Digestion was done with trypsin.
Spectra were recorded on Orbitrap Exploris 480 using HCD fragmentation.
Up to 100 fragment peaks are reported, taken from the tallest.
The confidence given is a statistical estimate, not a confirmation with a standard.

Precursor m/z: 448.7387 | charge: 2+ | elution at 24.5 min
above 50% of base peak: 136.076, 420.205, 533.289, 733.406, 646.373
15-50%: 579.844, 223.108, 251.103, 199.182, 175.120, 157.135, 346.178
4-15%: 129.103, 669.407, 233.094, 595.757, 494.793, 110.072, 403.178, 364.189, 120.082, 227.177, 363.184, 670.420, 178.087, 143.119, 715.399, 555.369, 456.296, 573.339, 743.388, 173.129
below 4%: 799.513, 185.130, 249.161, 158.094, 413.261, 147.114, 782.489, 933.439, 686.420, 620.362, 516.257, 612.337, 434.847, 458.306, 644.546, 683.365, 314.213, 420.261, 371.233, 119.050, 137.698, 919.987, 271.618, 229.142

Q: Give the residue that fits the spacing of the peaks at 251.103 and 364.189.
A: The observed gap, 113.086, agrees with the residue mass of leucine or isoleucine (L/I), 113.084.

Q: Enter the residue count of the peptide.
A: 8 residues long.

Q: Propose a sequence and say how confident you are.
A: YSLLGGMR
Assignment confidence: 99%

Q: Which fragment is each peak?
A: 175.120 y_1 | 363.184 y_3 | 420.205 y_4 | 533.289 y_5 | 646.373 y_6 | 733.406 y_7 | 251.103 b_2 | 364.189 b_3 | 158.094 y_1-NH3 | 403.178 y_4-NH3 | 516.257 y_5-NH3 | 715.399 y_7-H2O | 233.094 b_2-H2O | 346.178 b_3-H2O | 223.108 a_2 | 199.182 internal LL-CO | 227.177 internal LL | 371.233 internal SLLG | 136.076 imm Y

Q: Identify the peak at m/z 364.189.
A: m/z 364.189 is b_3: the first 3 residues (YSL), charge 1+.

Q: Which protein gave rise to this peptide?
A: NADH-quinone oxidoreductase subunit H (nuoH, A0A8S0X6N5), residues 159 to 166.